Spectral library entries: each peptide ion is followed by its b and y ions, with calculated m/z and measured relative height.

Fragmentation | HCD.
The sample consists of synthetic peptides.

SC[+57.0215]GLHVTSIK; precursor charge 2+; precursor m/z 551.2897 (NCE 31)
147.113   792 y1
248.070   403 b2
260.197   181 y2
305.091   561 b3
342.706   208 y6^2
347.229   216 y3
378.179   18 b7^2
399.248   61 y7^2
418.175   75 b4
421.695   17 b8^2
427.758   339 y8^2
448.277   516 y4
507.774   608 y9^2
547.345   451 y5
555.234   360 b5
654.303   353 b6
684.404   951 y6
755.350   197 b7
797.488   170 y7
842.383   385 b8
854.509   1000 y8
955.467   153 b9
1014.540   25 y9

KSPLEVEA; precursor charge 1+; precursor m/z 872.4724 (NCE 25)
219.098   36 y2
426.271   137 b4
555.314   368 b5
654.382   681 b6
657.345   1000 y6
744.377   211 y7
783.425   675 b7

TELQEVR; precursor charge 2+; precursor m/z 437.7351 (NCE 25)
175.119   88 y1
231.098   1000 b2
266.148   20 y4^2
274.187   159 y2
322.690   187 y5^2
344.182   72 b3
387.211   13 y6^2
403.230   192 y3
472.240   11 b4
531.289   347 y4
601.283   8 b5
644.373   752 y5
700.351   2 b6
773.415   57 y6

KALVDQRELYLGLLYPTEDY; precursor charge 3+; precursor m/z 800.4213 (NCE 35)
182.081   719 y1
200.139   36 b2
297.108   413 y2
313.223   47 b3
412.292   47 b4
426.151   45 y3
470.764   23 b8^2
527.198   55 y4
527.306   158 b9^2
527.319   158 b5
608.838   163 b10^2
624.251   718 y5
665.380   180 b11^2
693.891   810 b12^2
750.433   1000 b13^2
787.314   113 y6
806.975   467 b14^2
888.506   123 b15^2
1053.605   37 b9
1216.668   51 b10
1329.753   22 b11
1386.774   37 b12
1499.858   30 b13